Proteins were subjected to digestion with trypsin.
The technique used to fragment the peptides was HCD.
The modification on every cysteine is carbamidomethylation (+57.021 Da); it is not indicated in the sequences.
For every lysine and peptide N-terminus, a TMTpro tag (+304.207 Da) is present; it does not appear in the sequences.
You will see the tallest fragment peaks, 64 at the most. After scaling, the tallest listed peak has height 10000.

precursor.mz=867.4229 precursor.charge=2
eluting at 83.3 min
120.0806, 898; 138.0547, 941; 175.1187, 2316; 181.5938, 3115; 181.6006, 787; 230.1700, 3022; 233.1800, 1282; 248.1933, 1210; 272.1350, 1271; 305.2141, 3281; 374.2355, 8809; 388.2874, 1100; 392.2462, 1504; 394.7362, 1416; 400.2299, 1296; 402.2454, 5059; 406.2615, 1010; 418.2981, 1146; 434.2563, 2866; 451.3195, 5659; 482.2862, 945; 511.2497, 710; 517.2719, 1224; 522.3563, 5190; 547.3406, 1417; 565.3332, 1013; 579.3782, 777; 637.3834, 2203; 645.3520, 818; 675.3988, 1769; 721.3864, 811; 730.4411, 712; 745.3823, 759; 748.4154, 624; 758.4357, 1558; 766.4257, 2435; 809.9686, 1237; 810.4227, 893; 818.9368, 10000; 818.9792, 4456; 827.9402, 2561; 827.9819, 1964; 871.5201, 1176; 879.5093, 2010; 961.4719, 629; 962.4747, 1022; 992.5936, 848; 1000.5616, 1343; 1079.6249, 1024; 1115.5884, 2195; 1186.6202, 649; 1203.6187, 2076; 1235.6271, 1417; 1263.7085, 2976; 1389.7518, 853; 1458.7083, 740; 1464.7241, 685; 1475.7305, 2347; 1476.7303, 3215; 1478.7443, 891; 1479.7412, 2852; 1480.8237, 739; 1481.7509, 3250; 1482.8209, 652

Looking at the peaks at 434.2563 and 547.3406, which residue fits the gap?
The gap comes to 113.0843. The residue that fits is leucine or isoleucine (L/I), residue mass 113.0841.

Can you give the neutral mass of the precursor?
1732.831 Da, which is the difference m/z − 1.00728 multiplied by 2.

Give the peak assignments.
- 175.1187: y1 +R
- 402.2454: y3 +IN
- 517.2719: y4 +D
- 745.3823: y6 +VE
- 434.2563: b1 +E
- 547.3406: b2 +L
- 675.3988: b3 +Q
- 272.1350: y2-NH3
- 961.4719: y8-H3PO4
- 406.2615: a1
- 120.0806: Imm-F
- 305.2141: intact tag

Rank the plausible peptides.
1) ELQFS[+79.9663]VEDINR, 99%

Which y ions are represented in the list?
y1, y3, y4 and y6.

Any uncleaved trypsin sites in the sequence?
It has none.

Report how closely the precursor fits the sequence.
Compared with the calculated m/z (867.4252), the error amounts to -2.6 ppm.

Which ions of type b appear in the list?
b1, b2 and b3.